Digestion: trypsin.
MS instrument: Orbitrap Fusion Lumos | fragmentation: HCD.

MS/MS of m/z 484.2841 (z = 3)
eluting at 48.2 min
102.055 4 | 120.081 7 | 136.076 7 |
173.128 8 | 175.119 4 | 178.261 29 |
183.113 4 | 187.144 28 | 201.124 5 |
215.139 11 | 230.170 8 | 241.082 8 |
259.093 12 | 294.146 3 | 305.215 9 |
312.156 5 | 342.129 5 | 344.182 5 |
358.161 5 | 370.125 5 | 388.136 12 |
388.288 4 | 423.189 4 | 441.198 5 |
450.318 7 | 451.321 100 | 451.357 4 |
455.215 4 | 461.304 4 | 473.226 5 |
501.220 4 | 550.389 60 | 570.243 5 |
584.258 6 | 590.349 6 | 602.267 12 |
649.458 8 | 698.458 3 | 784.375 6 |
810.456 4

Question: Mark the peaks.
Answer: 451.321 [y1] | 550.389 [y2] | 649.458 [y3] | 215.139 [b2] | 344.182 [b3] | 473.226 [b4] | 602.267 [b5] | 455.215 [b4-18] | 584.258 [b5-18] | 784.375 [b7-18] | 187.144 [a2] | 173.128 [internal VT-28] | 183.113 [internal VT-18] | 201.124 [internal VT] | 241.082 [internal EE-18] | 259.093 [internal EE] | 358.161 [internal EEV] | 370.125 [internal EEE-18] | 388.136 [internal EEE] | 501.220 [internal LEEE] | 102.055 [immonium E] | 305.215 [cleaved tag]

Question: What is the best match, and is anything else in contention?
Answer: TLEEEVTVVK(+304.21)
ID confidence: secure

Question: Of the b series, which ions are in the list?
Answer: b2, b3, b4 and b5.